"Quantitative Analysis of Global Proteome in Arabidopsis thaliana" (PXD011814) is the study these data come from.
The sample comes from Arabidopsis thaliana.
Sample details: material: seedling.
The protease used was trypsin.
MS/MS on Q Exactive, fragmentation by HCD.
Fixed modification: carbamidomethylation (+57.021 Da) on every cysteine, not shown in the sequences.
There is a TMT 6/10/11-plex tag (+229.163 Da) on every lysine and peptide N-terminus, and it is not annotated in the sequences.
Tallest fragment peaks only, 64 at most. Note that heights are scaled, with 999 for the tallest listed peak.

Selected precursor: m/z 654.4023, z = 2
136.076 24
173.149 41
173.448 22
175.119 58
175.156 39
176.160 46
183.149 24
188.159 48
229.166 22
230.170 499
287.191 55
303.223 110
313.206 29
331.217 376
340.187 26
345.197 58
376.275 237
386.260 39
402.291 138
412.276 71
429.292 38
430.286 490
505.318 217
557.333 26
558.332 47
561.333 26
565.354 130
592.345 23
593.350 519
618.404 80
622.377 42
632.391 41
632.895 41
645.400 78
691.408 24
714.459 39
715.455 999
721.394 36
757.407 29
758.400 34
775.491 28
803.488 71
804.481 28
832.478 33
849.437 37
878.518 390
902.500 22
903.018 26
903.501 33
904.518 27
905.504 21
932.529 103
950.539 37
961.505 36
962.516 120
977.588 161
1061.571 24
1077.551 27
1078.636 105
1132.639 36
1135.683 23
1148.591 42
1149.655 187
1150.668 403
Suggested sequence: TVYPLEK
Match probability: 0.50
Other contenders: TVYPIEK (0.50)
Leucine and isoleucine cannot be told apart here.
Fragment ions, taking the likeliest candidate:
- y4, 715.455
- b3, 593.350
- whole tag, 230.170
- b2, 430.286
- y5, 878.518
- b1, 331.217
- y1, 376.275
- y2, 505.318
- y6, 977.588
- a2, 402.291
- a3, 565.354
- a1, 303.223
- b6, 932.529
- y3, 618.404
- parent-H2O++, 645.400
- b2-H2O, 412.276
- b5, 803.488
- a5, 775.491
- internal PLE, 340.187
- immonium Y, 136.076